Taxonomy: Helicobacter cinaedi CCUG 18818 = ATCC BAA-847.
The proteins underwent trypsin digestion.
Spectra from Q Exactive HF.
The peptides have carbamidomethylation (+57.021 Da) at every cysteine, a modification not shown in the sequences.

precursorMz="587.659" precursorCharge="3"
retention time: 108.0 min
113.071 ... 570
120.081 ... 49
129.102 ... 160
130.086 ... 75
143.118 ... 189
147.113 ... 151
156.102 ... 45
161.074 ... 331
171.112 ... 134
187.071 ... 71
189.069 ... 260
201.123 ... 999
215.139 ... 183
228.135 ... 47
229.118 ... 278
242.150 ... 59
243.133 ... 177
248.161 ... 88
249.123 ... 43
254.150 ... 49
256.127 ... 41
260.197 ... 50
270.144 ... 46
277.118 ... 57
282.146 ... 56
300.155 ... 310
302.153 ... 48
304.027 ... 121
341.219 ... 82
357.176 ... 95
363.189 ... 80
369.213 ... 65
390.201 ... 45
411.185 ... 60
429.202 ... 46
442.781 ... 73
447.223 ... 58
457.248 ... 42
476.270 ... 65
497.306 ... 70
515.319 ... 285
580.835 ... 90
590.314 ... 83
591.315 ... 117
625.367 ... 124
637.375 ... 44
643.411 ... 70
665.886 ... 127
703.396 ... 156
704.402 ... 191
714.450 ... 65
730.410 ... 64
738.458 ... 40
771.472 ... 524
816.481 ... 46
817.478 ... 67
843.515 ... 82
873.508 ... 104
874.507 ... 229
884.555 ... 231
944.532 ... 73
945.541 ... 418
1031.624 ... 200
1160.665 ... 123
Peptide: GMLEGIEFLGAKPSAIK [99%]
Mods: none | Elemental formula: C80H133N19O23S | Calculated monoisotopic mass: 1759.9542 Da | Bonds covered: 13 of 16 | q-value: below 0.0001 | Organism: Helicobacter cinaedi | Order not shown by the fragments: G1-M2, P13-A15
Annotated peaks:
120.081  immonium F
129.102  y1-H2O
130.086  y1-NH3
143.118  int(GI-CO)
147.113  y1
161.074  a2
171.112  int(GI)
187.071  int(EG)
189.069  b2
201.123  y4-NH3++
215.139  int(LE-CO)
242.150  int(LGA)
243.133  int(LE)
249.123  int(EF-CO)
256.127  int(PSA)
260.197  y2
277.118  int(EF)
302.153  b3
369.213  int(PSAI)
390.201  int(IEF)
442.781  y9++
447.223  int(GIEF)
497.306  y5-H2O
515.319  y5
580.835  y11++
637.375  y12++
643.411  y6
665.886  y13++
714.450  y7
730.410  y14++
771.472  y8
884.555  y9
1031.624  y10
1160.665  y11
Apparently also in the isolation window: DIAGILNIDTK (2+, m/z 586.83): b2 229.118, y2 248.161, b3 300.155, b4 357.176, y3 363.189, y4 476.270, y5 590.314, y6 703.396, y7 816.481, y8 873.508